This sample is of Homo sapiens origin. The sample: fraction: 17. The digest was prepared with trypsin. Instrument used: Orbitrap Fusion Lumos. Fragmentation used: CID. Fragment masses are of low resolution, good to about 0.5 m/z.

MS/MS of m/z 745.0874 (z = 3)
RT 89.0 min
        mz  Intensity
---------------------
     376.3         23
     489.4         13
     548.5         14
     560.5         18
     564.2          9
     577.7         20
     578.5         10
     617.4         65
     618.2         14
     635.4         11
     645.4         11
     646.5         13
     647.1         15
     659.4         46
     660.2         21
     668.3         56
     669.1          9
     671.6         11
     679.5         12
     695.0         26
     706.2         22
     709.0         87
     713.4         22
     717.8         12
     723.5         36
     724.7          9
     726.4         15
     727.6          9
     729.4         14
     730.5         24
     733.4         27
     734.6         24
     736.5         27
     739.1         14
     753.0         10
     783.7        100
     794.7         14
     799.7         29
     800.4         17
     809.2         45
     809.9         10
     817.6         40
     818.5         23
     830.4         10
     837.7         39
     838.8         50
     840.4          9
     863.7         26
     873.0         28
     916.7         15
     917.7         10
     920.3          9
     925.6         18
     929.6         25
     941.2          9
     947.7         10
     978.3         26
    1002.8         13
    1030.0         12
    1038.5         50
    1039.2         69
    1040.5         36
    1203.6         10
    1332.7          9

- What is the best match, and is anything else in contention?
  [TMT6plex]-YC[Carbamidomethyl]DK[TMT6plex]EYVSLGALK[TMT6plex], 0.99

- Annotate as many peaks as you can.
  376.3 y1
489.4 y2
560.5 y3
617.4 y4
730.5 y5
817.6 y6
916.7 y7
783.7 y10(2+)
668.3 b3
577.7 b5(2+)
659.4 b6(2+)
709.0 b7(2+)
809.2 b9(2+)
837.7 b10(2+)
873.0 b11(2+)
929.6 b12(2+)
739.1 precursor-18(3+)
618.2 y4 iso1
669.1 b3 iso1
818.5 y6 iso1
917.7 y7 iso1

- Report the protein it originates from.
  Zinc finger protein SNAI2 (SNAI2, O43623), residues 163 to 175.

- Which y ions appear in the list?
  y1, y2, y3, y4, y5, y6, y7 and y10.

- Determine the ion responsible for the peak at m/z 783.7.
  m/z 783.7 represents y10(2+), namely the last 10 residues (KEYVSLGALK), charge 2+.

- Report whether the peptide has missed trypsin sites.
  1, located after K4.